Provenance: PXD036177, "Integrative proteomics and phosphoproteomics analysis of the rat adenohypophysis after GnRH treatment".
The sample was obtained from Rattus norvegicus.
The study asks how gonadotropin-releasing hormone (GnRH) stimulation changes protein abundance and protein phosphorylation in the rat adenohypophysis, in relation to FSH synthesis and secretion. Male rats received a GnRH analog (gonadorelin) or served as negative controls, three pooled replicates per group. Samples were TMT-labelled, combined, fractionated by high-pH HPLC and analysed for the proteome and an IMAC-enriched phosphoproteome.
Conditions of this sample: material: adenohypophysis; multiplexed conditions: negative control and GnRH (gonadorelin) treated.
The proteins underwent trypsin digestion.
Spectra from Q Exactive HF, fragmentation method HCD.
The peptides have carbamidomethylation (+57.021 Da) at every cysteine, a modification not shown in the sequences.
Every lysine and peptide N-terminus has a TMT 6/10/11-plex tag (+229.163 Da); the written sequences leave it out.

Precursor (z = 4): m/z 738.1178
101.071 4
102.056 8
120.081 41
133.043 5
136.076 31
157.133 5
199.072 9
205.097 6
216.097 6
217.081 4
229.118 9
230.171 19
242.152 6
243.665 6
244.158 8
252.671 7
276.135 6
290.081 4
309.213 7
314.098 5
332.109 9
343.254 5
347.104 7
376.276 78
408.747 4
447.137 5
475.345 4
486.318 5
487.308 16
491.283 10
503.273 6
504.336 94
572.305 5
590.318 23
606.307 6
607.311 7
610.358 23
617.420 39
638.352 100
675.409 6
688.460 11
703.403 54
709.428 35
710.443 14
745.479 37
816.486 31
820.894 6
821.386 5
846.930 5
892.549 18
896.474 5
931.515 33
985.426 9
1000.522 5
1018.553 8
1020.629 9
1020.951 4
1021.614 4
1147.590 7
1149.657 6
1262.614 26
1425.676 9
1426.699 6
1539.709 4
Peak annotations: {"y2": 504.336, "y1": 376.276, "b4": 703.403, "imm. F": 120.081, "y3": 617.420, "y5": 745.479, "b6": 931.515, "b5": 816.486, "imm. Y": 136.076, "b9": 1262.614, "b3": 590.318, "whole tag": 230.171, "y6": 892.549, "y2-NH3": 487.308, "y4": 688.460, "internal DSE": 332.109, "b10": 1425.676, "internal SE-H2O": 199.072, "internal LD": 229.118, "b7": 1018.553, "y2-NH3(2+)": 244.158, "imm. E": 102.056, "y3(2+)": 309.213, "b8": 1147.590, "internal CEG": 347.104, "y2(2+)": 252.671, "a4": 675.409, "y9": 1149.657, "internal NT": 216.097, "internal GAF": 276.135, "internal LQ": 242.152, "internal FG": 205.097, "imm. C(cam)": 133.043, "internal DSED": 447.137, "b1": 343.254, "b3-H2O": 572.305, "internal DSE-H2O": 314.098, "internal SE": 217.081, "internal CE": 290.081, "imm. Q": 101.071}
Top hit: LCSLLDSEDYNTCEGAFGALQK 0.99
Formula: C121[13C]8H203N29[15N]2O43S2
Calculated mass: 2948.4302 Da
Mass error: +4.0 ppm
Intensity explained: 71%
Protein: Transportin-1 (Tnpo1, F1LQP9)
Position in protein: 119-140
Protein's organism: Rattus norvegicus
Neutral mass: 2948.442 Da
Order not shown by the fragments: C2-S3, N11-C13, E14-A16